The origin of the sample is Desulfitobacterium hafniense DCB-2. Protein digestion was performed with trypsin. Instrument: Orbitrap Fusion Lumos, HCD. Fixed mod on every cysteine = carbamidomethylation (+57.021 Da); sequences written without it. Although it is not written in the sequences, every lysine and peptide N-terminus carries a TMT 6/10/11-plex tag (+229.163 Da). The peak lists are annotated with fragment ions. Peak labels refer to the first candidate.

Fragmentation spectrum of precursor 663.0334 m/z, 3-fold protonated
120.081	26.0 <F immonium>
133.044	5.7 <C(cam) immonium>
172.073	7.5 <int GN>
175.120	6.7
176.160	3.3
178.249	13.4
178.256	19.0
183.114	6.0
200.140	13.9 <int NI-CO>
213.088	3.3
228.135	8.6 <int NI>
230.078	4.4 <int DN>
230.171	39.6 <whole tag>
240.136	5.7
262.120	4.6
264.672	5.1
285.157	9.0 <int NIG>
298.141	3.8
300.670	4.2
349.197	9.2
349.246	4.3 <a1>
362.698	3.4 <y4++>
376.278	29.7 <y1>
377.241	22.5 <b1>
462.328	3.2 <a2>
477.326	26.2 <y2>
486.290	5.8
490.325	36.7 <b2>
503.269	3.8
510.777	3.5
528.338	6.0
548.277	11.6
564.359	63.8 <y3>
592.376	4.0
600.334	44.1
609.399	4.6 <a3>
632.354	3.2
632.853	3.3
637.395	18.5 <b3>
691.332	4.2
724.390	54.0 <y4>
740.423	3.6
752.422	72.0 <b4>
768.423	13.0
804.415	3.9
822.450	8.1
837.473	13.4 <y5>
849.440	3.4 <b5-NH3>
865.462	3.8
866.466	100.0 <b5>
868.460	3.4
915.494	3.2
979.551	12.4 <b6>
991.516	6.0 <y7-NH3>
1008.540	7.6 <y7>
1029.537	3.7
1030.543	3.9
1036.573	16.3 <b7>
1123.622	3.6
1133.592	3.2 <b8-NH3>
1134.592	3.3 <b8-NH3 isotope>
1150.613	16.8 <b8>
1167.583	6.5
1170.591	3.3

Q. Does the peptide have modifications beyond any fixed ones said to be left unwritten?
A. None.

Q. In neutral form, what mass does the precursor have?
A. Take the m/z, subtract 1.00728, multiply what remains by 3, and you get 1986.078 Da.

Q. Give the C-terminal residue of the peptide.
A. Lysine, written K.

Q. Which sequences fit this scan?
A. {"FLFDNIGNLCSTK": "almost certain"}